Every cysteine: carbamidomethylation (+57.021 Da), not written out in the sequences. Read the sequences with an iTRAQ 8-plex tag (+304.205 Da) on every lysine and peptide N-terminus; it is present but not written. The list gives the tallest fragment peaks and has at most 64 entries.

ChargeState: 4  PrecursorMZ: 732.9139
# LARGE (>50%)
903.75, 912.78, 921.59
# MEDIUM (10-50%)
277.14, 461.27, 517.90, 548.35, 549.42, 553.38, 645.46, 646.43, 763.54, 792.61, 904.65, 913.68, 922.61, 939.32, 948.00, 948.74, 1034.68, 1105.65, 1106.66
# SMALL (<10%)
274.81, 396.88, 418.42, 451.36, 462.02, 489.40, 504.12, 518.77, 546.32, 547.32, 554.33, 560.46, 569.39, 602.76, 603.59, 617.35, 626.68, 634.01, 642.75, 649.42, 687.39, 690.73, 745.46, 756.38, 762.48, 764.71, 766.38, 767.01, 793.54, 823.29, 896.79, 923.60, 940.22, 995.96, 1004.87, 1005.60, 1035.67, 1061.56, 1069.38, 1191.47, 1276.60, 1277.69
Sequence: IAGVFEIAPSEILFCTLNTPK
ID confidence: secure
Precursor error: -0.9 ppm
Intensity explained: 61%
Backbone bonds with an ion: 13 of 20
Protein: PDZ domain-containing protein GIPC2 (Gipc2, Q498D9)
Protein positions: 70-90
Residues whose order the peaks leave open: V4-F5, P9-L13, C15-L17
Peak assignments:
y13²⁺	912.78
b6	921.59
y2	548.35
b4 or b10²⁺	645.46
b7²⁺	517.90
b8²⁺	553.38
b6 13C	922.61
b8	1105.65
y14²⁺	948.00
y4	763.54
b7	1034.68
b5	792.61
b8 13C	1106.66
y2 13C	549.42
y15²⁺	1004.87
b13²⁺	823.29
b1	418.42
y3	649.42
b3	546.32
y1	451.36
b7 13C	1035.67
b2	489.40
b14²⁺	896.79
y4 13C	764.71
y2²⁺	274.81
y4-H2O	745.46
b5 13C	793.54
y7²⁺	569.39

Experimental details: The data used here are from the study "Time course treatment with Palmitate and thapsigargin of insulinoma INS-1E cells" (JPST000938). This sample is of Rattus rattus origin. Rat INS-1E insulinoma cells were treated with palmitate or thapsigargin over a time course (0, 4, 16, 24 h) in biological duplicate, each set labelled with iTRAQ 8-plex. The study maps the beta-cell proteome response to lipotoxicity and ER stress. The sample: material: INS-1E insulinoma cells; strain: INS-1E. Protease used: trypsin. Tandem mass spectra were obtained on LTQ Orbitrap Velos by means of CID fragmentation. Fragment m/z values are accurate only to about 0.5.